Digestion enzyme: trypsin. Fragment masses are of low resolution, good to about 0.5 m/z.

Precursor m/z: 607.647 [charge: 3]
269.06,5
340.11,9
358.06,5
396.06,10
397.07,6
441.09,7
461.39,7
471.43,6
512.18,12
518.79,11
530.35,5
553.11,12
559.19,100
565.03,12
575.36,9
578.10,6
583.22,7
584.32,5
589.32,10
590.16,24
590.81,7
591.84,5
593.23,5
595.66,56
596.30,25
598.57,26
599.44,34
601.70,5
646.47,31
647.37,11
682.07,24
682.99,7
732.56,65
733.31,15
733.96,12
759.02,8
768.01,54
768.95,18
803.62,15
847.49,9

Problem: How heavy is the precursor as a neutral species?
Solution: Using (m/z − 1.00728) × 3, the mass is 1819.919 Da.

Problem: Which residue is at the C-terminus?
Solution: It is arginine (R).

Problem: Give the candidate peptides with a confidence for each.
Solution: AGSAATAAALDQLRGEYR
Confidence in the match: 0.99

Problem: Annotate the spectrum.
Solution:
269.06,b4-H2O
340.11,b5-H2O
358.06,b5
461.39,y7 2+
518.79,y8 2+
530.35,b7
565.03,y16 3+
575.36,y9 2+
583.22,b8-H2O
646.47,y11 2+
682.07,y12 2+
732.56,y13 2+
733.31,b16-H2O 2+
759.02,y14-H2O 2+
768.01,y14 2+
803.62,y15 2+